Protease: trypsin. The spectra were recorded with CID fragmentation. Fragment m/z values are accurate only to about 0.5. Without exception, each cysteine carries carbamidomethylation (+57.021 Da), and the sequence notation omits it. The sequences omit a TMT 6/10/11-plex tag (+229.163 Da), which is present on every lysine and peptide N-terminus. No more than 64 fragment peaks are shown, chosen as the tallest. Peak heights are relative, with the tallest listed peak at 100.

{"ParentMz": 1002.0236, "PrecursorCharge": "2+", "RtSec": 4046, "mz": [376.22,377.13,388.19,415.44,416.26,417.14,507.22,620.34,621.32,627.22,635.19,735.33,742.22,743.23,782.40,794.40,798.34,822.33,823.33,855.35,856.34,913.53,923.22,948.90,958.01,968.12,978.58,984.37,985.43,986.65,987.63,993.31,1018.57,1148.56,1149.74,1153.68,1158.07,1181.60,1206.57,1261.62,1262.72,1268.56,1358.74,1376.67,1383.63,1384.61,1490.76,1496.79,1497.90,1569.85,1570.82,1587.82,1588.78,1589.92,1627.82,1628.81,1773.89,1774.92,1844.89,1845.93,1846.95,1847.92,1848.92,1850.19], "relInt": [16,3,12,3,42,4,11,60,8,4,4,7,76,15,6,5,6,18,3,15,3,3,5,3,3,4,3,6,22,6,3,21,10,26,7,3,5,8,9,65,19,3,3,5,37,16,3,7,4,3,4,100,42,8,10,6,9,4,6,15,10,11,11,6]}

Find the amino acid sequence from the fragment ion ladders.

With m/z 1002.0236 and charge 2+, the precursor has a neutral mass of 2002.033 Da.

From a start of water plus a proton (19.018), the y ions read from the C-terminal end:
y1 376.22: +357.20 = K(+229.16)
y2 507.22: +131.00 = M
y3 620.34: +113.12 = L/I
y4 735.33: +114.99 = D
y5 822.33: +87.00 = S
y6 985.43: +163.10 = Y
y7 1148.56: +163.13 = Y
y8 1261.62: +113.06 = L/I
y9 1376.67: +115.05 = D
y10 1490.76: +114.09 = N
y11 1587.82: +97.06 = P
MH+ exceeds the last y ion by 415.22, corresponding to W with the terminal +229.16

b ladder as read from the N-terminus, with a proton (1.007) as the base:
b1 416.26: +415.25 = W with the terminal +229.16
b3 627.22: +210.96 = possibly N + P (order not shown)
b4 742.22: +115.00 = D
b5 855.35: +113.13 = L/I
b6 1018.57: +163.22 = Y
b7 1181.60: +163.03 = Y
b8 1268.56: +86.96 = S
b9 1383.63: +115.07 = D
b10 1496.79: +113.16 = L/I
b11 1627.82: +131.03 = M
What remains between the final b ion and the whole peptide (MH+, less water)? 357.21 = K(+229.16)

matched_peptide = WPNDIYYSDLMK; calculated_mass = 2002.028 Da. Caveat: nothing in these steps tells L from I.

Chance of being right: 99%
Labelled peaks: 376.22 (y1), 507.22 (y2), 620.34 (y3), 735.33 (y4), 822.33 (y5), 985.43 (y6), 1148.56 (y7), 1261.62 (y8), 1376.67 (y9), 1490.76 (y10), 1587.82 (y11), 794.40 (y11++), 416.26 (b1), 627.22 (b3), 742.22 (b4), 855.35 (b5), 1018.57 (b6), 1181.60 (b7), 1268.56 (b8), 1383.63 (b9), 1496.79 (b10), 1627.82 (b11), 1358.74 (y9-H2O), 1569.85 (y11-H2O), 1570.82 (y11-NH3), 388.19 (a1), 1153.68 (a7), 993.31 (p-H2O++), 377.13 (y1 13C), 417.14 (b1 13C), 621.32 (y3 13C), 743.23 (b4 13C), 823.33 (y5 13C), 856.34 (b5 13C), 1149.74 (y7 13C), 1262.72 (y8 13C), 1384.61 (b9 13C), 1497.90 (b10 13C), 1588.78 (y11 13C), 1628.81 (b11 13C)